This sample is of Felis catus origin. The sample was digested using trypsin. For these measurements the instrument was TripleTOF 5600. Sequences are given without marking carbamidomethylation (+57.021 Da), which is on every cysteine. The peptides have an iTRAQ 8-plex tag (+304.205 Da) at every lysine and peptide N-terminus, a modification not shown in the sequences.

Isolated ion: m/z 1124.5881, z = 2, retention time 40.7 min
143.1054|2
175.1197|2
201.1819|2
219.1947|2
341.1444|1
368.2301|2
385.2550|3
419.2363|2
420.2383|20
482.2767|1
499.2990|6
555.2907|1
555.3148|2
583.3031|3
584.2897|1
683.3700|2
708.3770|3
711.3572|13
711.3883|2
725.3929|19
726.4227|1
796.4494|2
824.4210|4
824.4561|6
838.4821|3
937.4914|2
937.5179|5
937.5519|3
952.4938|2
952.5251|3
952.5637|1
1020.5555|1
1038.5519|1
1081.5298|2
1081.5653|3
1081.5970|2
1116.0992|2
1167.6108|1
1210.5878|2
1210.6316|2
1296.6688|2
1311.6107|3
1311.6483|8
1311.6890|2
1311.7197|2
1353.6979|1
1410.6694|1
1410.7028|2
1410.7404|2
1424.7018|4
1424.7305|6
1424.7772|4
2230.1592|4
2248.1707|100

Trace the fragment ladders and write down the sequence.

Since the precursor at m/z 1124.5881 has charge 2+, its neutral mass is 2247.162 Da.

y ions in order from the C-terminus, measured from water plus a proton (19.018):
y1 175.1197: +156.1019 = R
y3 385.2550: +210.1353 = possibly L/I + P (order not shown)
y4 499.2990: +114.0440 = N
y6 725.3929: +226.0939 = possibly E + P (order not shown)
y7 838.4821: +113.0892 = L/I
y8 952.5251: +114.0430 = N
y9 1081.5653: +129.0402 = E
y11 1311.6483: +230.0830 = possibly E + T (order not shown)
y12 1424.7305: +113.0822 = L/I
MH+ minus the last y ion: 823.44 = a gap, not read here

b ladder from the N-terminus, baseline proton = 1.007:
b1 420.2383: +419.2310 = D with the terminal +304.21
b2 583.3031: +163.0648 = Y
b3 711.3572: +128.0541 = Q
b4 824.4561: +113.0989 = L/I
b? 1167.6108: +343.1547 = a gap, not read here
b? 1296.6688: +129.0580 = E
b? 1410.7028: +114.0340 = N

Sequence with mass gaps: DYQLL[gap 230.0830]ENL[gap 226.0939]N[gap 210.1353]R. Any L could be I.

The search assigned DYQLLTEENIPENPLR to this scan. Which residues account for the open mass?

230.0830 = TE (calculated 230.090)
226.0939 = PE (calculated 226.095)
210.1353 = PL (calculated 210.137)
Total: 2247.169 Da calculated, 2247.162 Da from the precursor.

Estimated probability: 0.99
Identified fragments:
175.1197	y1+
385.2550	y3+
499.2990	y4+
725.3929	y6+
838.4821	y7+
952.5251	y8+
1081.5653	y9+
1210.5878	y10+
1311.6483	y11+
1424.7305	y12+
420.2383	b1+
583.3031	b2+
711.3572	b3+
824.4561	b4+
937.5179	b5+
1167.6108	b7+
1296.6688	b8+
1410.7028	b9+
368.2301	y3-NH3+
482.2767	y4-NH3+
708.3770	y6-NH3+
1020.5555	b6-H2O+
555.3148	a2+
683.3700	a3+
796.4494	a4+
1116.0992	parent-NH3++
2248.1707	parent+
341.1444	int PEN